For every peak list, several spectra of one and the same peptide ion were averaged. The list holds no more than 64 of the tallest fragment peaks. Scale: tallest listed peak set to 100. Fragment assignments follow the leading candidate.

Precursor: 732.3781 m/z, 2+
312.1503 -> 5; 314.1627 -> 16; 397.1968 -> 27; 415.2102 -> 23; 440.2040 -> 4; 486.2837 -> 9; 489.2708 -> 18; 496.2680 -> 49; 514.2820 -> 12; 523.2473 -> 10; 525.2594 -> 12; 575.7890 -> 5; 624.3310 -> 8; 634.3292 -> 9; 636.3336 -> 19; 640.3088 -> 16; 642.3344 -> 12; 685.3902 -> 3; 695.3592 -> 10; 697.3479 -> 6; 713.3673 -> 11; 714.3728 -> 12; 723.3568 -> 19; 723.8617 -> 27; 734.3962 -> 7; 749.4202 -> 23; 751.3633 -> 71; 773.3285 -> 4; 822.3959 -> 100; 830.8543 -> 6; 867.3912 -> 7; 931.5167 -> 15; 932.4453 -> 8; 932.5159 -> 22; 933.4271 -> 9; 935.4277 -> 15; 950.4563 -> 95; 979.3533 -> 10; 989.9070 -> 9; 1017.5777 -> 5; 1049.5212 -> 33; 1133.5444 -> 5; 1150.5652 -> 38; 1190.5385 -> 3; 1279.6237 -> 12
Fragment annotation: 489.2708 y4, 636.3336 y5 +F, 751.3633 y6 +N(+0.98), 822.3959 y7 +A, 950.4563 y8 +Q, 1049.5212 y9 +V, 525.2594 y9^2, 1150.5652 y10 +T, 575.7890 y10^2, 1279.6237 y11 +E, 640.3088 y11^2, 314.1627 b3 +AIE, 415.2102 b4 +T, 514.2820 b5 +V, 642.3344 b6 +Q, 713.3673 b7 +A, 1190.5385 b11, 932.4453 y8-18, 933.4271 y8-17, 1133.5444 y10-17, 397.1968 b4-18, 496.2680 b5-18, 624.3310 b6-18, 695.3592 b7-18, 486.2837 a5, 723.3568 parent-18^2, 723.8617 parent-17^2
Assignment: AIETVQAN(+0.98)FNTVR
Est. probability: 0.99
Mods: deamidation on N8 | Chemical formula: C63H102N18O22 | Explained intensity: 79% | Bond coverage: 9 of 12

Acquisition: The sample is from Zea mays. Fragmentation was done with CID.